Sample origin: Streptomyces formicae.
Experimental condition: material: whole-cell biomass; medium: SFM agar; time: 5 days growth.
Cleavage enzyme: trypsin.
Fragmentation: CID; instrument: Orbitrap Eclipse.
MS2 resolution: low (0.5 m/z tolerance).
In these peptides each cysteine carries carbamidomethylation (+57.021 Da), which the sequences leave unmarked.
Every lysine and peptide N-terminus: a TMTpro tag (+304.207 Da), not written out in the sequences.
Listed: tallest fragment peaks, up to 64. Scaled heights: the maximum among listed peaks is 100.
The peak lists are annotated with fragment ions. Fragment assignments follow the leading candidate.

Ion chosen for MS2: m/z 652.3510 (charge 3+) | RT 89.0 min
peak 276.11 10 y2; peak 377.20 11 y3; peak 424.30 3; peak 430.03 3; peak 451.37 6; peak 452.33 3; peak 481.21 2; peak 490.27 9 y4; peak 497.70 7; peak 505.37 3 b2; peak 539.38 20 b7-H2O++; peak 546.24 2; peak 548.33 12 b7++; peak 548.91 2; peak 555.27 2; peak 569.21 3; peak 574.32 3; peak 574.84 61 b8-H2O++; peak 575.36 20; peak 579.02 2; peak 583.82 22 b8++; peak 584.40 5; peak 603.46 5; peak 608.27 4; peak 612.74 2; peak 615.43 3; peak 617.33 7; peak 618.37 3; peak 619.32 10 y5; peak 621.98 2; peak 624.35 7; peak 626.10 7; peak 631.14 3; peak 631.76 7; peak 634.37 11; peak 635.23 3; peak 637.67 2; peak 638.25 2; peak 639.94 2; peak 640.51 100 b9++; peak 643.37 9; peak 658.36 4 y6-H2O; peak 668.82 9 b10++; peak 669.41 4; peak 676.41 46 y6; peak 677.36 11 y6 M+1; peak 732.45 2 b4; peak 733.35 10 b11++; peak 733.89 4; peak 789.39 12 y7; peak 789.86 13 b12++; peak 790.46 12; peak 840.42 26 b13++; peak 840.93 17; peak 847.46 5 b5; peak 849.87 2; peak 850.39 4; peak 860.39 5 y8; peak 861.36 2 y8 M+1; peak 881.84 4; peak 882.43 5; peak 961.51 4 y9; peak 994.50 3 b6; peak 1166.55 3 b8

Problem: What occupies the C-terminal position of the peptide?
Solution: Arginine, symbol R.

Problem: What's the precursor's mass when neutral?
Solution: 1954.031 Da. Working: subtract the proton mass 1.00728 from the m/z, then multiply by 3.

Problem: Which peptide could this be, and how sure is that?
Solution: AELNDFTALGELTTR - very high

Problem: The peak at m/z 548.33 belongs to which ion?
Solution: You are looking at b7++ at m/z 548.33, which corresponds to the first 7 residues (AELNDFT), charge 2+.

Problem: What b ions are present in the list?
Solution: b2, b4, b5, b6, b7, b8, b9, b10, b11, b12 and b13.